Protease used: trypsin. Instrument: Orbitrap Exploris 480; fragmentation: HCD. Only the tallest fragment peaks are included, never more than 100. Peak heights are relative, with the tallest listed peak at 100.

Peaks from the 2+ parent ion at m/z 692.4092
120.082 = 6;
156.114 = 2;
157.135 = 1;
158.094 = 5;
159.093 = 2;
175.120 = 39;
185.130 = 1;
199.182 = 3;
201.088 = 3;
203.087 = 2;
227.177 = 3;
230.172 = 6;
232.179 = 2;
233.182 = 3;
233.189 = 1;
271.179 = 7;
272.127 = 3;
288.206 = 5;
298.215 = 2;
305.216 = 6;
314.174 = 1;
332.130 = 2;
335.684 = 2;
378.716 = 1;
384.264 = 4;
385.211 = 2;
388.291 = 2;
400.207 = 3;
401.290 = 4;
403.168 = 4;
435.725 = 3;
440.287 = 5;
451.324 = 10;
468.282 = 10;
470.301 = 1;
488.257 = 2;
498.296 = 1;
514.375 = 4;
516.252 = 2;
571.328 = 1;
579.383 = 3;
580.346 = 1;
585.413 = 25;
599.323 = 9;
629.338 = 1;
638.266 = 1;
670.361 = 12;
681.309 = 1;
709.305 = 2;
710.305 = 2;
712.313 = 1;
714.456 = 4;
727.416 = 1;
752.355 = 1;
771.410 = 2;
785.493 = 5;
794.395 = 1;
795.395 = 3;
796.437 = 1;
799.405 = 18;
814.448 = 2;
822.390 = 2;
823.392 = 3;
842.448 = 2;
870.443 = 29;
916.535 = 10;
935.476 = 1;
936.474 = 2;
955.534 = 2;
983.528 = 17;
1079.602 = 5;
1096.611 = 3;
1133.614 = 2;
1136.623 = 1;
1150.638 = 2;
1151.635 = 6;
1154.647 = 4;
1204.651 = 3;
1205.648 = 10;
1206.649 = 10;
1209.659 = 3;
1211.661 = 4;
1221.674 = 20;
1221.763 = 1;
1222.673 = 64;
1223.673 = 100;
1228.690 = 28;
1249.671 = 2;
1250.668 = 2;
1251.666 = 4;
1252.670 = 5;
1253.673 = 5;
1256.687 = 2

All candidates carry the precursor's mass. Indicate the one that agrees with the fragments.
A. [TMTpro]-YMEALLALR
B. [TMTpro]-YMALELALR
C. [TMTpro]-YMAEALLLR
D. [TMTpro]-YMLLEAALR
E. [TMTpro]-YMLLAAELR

C.

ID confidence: 0.99
Interpreted peaks: y1+ (175.12) | b5+ (870.44) | y5+ (585.41) | b4+ (799.41) | b6+ (983.53) | b3+ (670.36) | y8+ (916.54) | b1+ (468.28) | b2+ (599.32) | y2-NH3+ (271.18) | intact tag (305.22) | y7+ (785.49) | a1+ (440.29) | y1-NH3+ (158.09) | y2+ (288.21) | int. MAEA (403.17) | y3+ (401.29) | y3-NH3+ (384.26) | y4+ (514.38) | y6+ (714.46) | b7+ (1096.61) | int. AEA (272.13) | int. MAE (332.13) | a4+ (771.41) | a6+ (955.53) | int. AEAL (385.21) | int. ALL (298.22) | a5+ (842.45) | a2+ (571.33) | int. EAL (314.17)